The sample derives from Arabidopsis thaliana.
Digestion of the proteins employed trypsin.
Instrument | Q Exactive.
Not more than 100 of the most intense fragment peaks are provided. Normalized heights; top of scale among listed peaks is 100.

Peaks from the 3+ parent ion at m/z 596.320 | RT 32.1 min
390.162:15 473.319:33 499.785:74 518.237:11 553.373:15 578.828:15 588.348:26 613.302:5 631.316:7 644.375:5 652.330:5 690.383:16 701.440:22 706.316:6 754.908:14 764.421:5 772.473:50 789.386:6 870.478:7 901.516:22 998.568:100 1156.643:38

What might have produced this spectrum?
M[Oxidation]LEQIGTPEALDLRGK
Estimated probability: 0.99
Lower-ranked matches: none in contention

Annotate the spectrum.
y4 473.319, y9 2+ 499.785, b4 518.237, y11 2+ 578.828, y5 588.348, b5-H2O 613.302, b5 631.316, y13-H2O 2+ 690.383, y6 701.440, y14-H2O 2+ 754.908, y7 772.473, b7 789.386, y8 901.516, y9 998.568, y11 1156.643

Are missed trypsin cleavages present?
1 skipped, after R14.